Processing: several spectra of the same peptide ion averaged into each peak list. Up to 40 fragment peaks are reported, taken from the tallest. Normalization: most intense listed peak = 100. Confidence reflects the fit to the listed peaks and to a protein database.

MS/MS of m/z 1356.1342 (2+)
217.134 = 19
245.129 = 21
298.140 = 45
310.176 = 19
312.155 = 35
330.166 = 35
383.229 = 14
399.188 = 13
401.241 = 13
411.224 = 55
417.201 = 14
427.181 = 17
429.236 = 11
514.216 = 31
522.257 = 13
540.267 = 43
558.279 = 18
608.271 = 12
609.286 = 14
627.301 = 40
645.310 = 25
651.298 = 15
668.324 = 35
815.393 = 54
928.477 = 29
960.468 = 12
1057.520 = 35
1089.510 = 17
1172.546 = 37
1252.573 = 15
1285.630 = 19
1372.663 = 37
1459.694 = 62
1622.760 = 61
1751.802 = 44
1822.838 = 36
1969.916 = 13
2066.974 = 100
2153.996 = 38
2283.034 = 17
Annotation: internal PF-CO 217.134, internal PF 245.129, y2 310.176, b3-H2O 312.155, b3 330.166, a4 401.241, y3 411.224, internal TVES 417.201, b4 429.236, y4-H2O 522.257, y4 540.267, b5 558.279, internal PFAEY 608.271, b6-H2O 627.301, b6 645.310, y5-NH3 651.298, y5 668.324, y6 815.393, y7 928.477, b9 960.468, y8 1057.520, b10 1089.510, y9 1172.546, b11 1252.573, y10 1285.630, y11 1372.663, y12 1459.694, y13 1622.760, y14 1751.802, y15 1822.838, y16 1969.916, y17 2066.974, y18 2153.996, y19 2283.034
Possible sequences: {"IN[Deamidated]TVESPFAEYSSLDELFQETYK": 0.99}
Calculated monoisotopic mass: 2710.2538 Da
Intensity explained: 89%
Backbone bonds with an ion: 19 of 22
Source protein: Bacterial non-heme ferritin (ftnA, P0A998)
Protein positions: 70-92
Stretches of unproven order: I1-T3, Y22-K23

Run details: The sample derives from Escherichia coli. The fragmentation method was HCD.